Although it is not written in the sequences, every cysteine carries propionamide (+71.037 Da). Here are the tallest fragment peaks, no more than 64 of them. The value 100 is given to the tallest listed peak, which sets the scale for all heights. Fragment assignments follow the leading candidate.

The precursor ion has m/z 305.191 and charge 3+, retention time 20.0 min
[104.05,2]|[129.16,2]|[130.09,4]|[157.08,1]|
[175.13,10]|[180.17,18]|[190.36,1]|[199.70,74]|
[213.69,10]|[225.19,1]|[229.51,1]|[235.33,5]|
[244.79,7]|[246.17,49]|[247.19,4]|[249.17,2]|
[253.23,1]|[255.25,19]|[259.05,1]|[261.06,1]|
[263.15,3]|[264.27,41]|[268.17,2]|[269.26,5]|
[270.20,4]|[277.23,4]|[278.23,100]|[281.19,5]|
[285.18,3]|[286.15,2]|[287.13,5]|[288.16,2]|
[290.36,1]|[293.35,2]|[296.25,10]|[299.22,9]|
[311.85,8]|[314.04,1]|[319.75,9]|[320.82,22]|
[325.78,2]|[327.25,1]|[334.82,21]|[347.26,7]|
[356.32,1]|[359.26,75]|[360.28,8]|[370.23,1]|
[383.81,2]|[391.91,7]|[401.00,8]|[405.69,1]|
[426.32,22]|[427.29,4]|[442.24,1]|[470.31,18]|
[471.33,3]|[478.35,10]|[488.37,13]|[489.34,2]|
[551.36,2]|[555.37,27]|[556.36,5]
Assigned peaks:
m/z 175.13: y_1 +R
m/z 246.17: y_2 +A
m/z 359.26: y_3 +I
m/z 180.17: y_3++
m/z 488.37: y_4 +E
m/z 244.79: y_4++
m/z 401.00: y_7++ +RGV
m/z 426.32: b_4
m/z 213.69: b_4++
m/z 555.37: b_5 +E
m/z 278.23: b_5++
m/z 334.82: b_6++ +I
m/z 470.31: y_4-H2O
m/z 360.28: y_3 13C
m/z 427.29: b_4 13C
m/z 489.34: y_4 13C
m/z 556.36: b_5 13C
Candidate: LRGVEIAR, 99%
Modifications: none
Theoretical neutral mass: 912.5505 Da
Matched intensity: 57%
Backbone bonds with an ion: 5 of 7
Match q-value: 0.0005

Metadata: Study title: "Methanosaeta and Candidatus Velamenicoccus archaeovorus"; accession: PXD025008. Recorded for this sample: run type: fraction series; organism: Methanosaeta and Candidatus Velamenicoccus archaeovorus (enrichment culture); material: cells; medium: methanogenic medium with limonene as carbon source; extract: 10 000 S pellet (10kS cells); fraction: gel slice 10. Proteins were subjected to digestion with trypsin. Peptides were fragmented with CID and the spectra were recorded on LTQ Orbitrap Velos. The fragment scans are low resolution (about ±0.5 m/z).